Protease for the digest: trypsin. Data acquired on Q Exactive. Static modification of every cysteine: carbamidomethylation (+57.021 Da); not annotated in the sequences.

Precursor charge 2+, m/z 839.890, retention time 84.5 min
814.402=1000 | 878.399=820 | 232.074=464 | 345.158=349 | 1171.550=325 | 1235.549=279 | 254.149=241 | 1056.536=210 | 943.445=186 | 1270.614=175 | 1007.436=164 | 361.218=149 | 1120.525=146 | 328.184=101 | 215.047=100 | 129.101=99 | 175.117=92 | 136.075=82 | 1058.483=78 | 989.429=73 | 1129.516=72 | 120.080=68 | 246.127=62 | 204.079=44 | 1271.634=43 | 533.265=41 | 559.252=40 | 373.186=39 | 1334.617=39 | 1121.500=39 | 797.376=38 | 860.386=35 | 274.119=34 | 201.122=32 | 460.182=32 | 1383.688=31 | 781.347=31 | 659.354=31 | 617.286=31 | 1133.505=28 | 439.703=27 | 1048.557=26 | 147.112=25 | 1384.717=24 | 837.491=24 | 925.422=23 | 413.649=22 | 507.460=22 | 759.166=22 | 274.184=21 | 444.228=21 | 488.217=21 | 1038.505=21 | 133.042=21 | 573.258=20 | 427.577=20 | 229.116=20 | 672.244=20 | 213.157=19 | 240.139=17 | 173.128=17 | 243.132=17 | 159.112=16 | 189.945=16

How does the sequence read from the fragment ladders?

The precursor has m/z 839.890 and charge 2+, which gives a neutral mass of 1677.765 Da.

The y-ion series, read from the C-terminus, with a start of 19.018 (water plus a proton):
y1 175.117: +156.099 = R
y2 274.184: +99.067 = V
y3 361.218: +87.034 = S
y(n) 781.347: +420.129 = an unassigned stretch
y(n) 878.399: +97.052 = P
y(n) 1007.436: +129.037 = E
y(n) 1120.525: +113.089 = L/I
y(n) 1235.549: +115.024 = D
y(n) 1334.617: +99.068 = V
Step from the last y ion to MH+: 344.16 = an unassigned stretch

The b ladder begins at 1.007 (a proton) and is read from the N-terminus:
b2 232.074: +231.067 = possibly A + C(+57.02)
b3 345.158: +113.084 = L/I
b4 444.228: +99.070 = V
b5 559.252: +115.024 = D

So far the sequence reads {231.067}LVDLEP{420.129}SVR, with masses in place of the unread parts. Mass does not tell L from I, so L stands for either.

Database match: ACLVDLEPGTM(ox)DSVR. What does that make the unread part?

AC(cam) weighs 231.068, for the gap of 231.067.
GTM(ox)D weighs 420.131, for the gap of 420.129.
The whole peptide comes to 1677.770 Da, against 1677.765 measured.

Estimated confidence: almost certain
Fragment matches: 133.042 imm C(cam); 175.117 y(1); 201.122 internal DL-CO; 204.079 a(2); 213.157 internal LV; 229.116 internal DL; 232.074 b(2); 243.132 internal LE; 246.127 internal CL-CO; 274.119 internal CL; 274.184 y(2); 328.184 internal LVD; 345.158 b(3); 361.218 y(3); 373.186 internal CLV; 439.703 y(8)(2+); 444.228 b(4); 488.217 internal CLVD; 559.252 b(5); 781.347 y(7); 814.402 y(8)-CH4SO; 860.386 y(8)-H2O; 878.399 y(8); 943.445 y(9)-CH4SO; 989.429 y(9)-H2O; 1007.436 y(9); 1120.525 y(10); 1171.550 y(11)-CH4SO; 1235.549 y(11); 1270.614 y(12)-CH4SO; 1334.617 y(12)